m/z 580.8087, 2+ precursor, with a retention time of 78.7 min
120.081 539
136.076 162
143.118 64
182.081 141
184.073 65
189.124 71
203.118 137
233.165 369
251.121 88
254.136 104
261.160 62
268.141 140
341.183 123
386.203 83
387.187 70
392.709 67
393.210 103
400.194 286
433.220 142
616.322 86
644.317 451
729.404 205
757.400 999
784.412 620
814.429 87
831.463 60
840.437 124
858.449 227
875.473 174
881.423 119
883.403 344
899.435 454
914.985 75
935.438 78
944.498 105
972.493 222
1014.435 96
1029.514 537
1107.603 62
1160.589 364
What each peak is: {"757.40": "b6", "120.08": "Imm-F", "1029.51": "b9", "644.32": "b5", "233.17": "FL-CO internal", "400.19": "b3", "858.45": "b7", "972.49": "b8", "729.40": "a6", "875.47": "y8", "268.14": "b2-H2O", "840.44": "b7-H2O", "944.50": "a8", "616.32": "a5", "386.20": "y4-H2O", "189.12": "y2", "387.19": "y4-NH3", "261.16": "FL internal"}
Proposed peptide: RENPFLTNGI
Reliability: 99%
Not ruled out: -
Molecular formula: C51H81N15O16
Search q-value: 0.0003
Taxon: Homo sapiens
Observed mass: 1159.603 Da

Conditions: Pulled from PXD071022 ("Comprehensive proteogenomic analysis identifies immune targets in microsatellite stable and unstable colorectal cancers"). Material from Homo sapiens was analysed. Sample details: material: primary tumor tissue (large intestine); clinical group: mucinous adenocarcinoma; extract: HLA class I peptides (W6/32 immunoprecipitation). The peptides went into the measurement without being digested by a protease. Instrument for these spectra: Orbitrap Ascend.